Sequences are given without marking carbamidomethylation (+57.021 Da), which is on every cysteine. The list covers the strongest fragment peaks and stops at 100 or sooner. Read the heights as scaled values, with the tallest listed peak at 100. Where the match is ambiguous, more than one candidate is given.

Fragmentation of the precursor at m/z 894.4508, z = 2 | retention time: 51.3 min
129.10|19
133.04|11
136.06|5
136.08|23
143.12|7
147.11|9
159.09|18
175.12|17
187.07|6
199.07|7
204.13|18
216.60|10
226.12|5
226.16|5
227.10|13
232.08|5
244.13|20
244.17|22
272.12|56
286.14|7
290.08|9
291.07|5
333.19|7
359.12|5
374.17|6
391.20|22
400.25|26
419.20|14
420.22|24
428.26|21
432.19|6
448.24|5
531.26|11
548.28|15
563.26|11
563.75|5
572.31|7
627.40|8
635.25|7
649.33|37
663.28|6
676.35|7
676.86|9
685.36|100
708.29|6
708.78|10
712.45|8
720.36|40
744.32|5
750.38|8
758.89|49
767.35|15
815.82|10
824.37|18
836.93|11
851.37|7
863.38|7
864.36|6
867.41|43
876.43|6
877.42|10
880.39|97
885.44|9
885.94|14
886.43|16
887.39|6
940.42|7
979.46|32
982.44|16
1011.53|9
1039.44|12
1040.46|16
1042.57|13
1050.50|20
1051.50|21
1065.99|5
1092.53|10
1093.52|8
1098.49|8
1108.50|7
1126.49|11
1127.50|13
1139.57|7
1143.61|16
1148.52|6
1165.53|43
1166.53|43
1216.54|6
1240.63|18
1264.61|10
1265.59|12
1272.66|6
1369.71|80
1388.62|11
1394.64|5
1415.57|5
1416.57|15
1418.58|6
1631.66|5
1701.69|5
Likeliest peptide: DGVFPETSNEGRVPVGK
ID confidence: 0.99
Elemental formula: C77H122N22O27
Theoretical neutral mass: 1786.8850 Da
Intensity explained: 34%
Bond coverage: 10 of 16
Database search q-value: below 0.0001
Source protein: Photosystem I reaction center subunit II (psaD, D1J785)
Species: Ectocarpus siliculosus
Identified fragments:
y1-H2O 129.10
y1 147.11
y2 204.13
a3 244.13
b3 272.12
int FPE 374.17
a4 391.20
y4 400.25
b4 419.20
y11²⁺ 572.31
y13-H2O²⁺ 676.35
y13-NH3²⁺ 676.86
y13²⁺ 685.36
y7 712.45
y14-NH3²⁺ 750.38
y14²⁺ 758.89
y16²⁺ 836.93
precursor-H2O²⁺ 885.44
precursor-NH3²⁺ 885.94
y10 1042.57
y11 1143.61
y12 1272.66
y13 1369.71
b13 1388.62
Probably mixed in: AGYRDGFGASGSCEVDAVCATQSGTR [z=3] - y1 175.12, y3 333.19, y4 420.22, y5 548.28, b5 563.26, y6 649.33, y7 720.36, b7 767.35, b8 824.37, y8 880.39, y9 979.46, b10 982.44, y10 1050.50, b12 1126.49, y11 1165.53, b14 1415.57

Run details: Sample from Ectocarpus siliculosus. Experimental condition: strain: Ec32; material: histones from isolated nuclei; extract: acid-extracted histones, SDS-PAGE gel band, protease digest. The peptides result from digestion with trypsin. These are HCD spectra acquired on Q Exactive HF-X.